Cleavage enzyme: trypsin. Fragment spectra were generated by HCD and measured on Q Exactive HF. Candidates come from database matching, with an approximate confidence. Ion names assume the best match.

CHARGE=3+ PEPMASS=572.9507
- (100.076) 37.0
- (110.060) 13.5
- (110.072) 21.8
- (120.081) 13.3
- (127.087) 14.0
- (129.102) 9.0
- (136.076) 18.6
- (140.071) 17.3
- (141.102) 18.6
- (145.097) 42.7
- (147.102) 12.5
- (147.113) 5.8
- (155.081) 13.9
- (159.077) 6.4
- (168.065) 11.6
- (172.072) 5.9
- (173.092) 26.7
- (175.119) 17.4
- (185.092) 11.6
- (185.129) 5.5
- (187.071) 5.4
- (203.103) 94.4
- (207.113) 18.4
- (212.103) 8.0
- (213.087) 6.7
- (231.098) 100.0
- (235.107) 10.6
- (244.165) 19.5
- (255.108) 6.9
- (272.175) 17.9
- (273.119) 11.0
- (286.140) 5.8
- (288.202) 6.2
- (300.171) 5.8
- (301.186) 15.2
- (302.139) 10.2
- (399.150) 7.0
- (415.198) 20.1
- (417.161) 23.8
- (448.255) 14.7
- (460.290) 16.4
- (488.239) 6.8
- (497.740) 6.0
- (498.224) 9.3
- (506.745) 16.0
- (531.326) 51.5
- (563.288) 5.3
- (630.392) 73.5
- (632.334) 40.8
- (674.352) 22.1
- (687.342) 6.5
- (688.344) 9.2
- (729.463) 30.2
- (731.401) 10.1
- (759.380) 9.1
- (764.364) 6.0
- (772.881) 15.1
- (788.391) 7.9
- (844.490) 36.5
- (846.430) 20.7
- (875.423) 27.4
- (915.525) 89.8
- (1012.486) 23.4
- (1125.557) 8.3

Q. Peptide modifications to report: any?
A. No.

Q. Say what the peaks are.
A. y1 +K at 147.113, y2 +P at 244.165, y3 +G at 301.186, y4 +F at 448.255, y6 +PE at 674.352, y7 +N at 788.391, y8 +S at 875.423, y9 +H at 1012.486, y9++ at 506.745, y10 +L at 1125.557, y10++ at 563.288, y12++ +TF at 687.342, y14++ +GN at 772.881, b2 +AT at 173.092, y1-H2O at 129.102, y9-H2O++ at 497.740, y14-NH3++ at 764.364, b2-H2O at 155.081, b3-H2O at 212.103, a2 at 145.097, internal TGN-H2O at 255.108, internal TGN at 273.119, Imm-H at 110.072, Imm-F at 120.081

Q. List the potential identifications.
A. ATGNTFLHSNPEFGPK 0.99

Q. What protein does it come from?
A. Cilia- and flagella-associated protein 65 (CFAP65, A8JFU2), residues 610 to 625 (not unique: other genes encoding it, 1).

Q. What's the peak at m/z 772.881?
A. m/z 772.881 = y14++; the last 14 residues (GNTFLHSNPEFGPK), charge 2+.